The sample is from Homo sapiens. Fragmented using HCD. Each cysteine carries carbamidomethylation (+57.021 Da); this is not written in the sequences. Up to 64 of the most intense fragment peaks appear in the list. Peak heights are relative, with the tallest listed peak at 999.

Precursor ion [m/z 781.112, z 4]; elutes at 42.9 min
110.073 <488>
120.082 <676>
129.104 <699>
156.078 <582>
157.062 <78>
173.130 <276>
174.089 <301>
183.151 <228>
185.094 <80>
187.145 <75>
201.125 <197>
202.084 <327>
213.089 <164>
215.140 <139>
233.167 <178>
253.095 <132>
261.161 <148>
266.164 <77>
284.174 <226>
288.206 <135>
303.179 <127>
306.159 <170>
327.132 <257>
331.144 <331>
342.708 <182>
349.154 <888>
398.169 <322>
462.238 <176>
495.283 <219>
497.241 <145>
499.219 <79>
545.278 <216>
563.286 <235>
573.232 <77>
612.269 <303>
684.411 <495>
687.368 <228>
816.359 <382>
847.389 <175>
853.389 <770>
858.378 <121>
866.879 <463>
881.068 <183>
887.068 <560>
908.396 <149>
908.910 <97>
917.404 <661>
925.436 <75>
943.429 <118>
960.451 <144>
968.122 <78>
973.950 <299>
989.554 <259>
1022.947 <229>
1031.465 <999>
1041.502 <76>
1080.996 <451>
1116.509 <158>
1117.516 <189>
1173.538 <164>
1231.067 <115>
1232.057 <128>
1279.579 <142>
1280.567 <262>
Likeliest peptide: NSFLTPDNAVDITTGTNSCLSNSEHSKDP, toss-up
Precursor neutral mass: 3120.419 Da
Peak assignments: 612.269 -> y17³⁺, 202.084 -> b2, 349.154 -> b3, 462.238 -> b4, 563.286 -> b5, 960.451 -> b9, 213.089 -> y2-H2O, 858.378 -> y16-H2O²⁺, 1022.947 -> y19-H2O²⁺, 331.144 -> b3-H2O, 545.278 -> b5-H2O, 943.429 -> b9-NH3, 1041.502 -> b10-H2O, 174.089 -> a2, 327.132 -> int. PDN, 398.169 -> int. PDNA, 497.241 -> int. PDNAV, 110.073 -> imm. H, 120.082 -> imm. F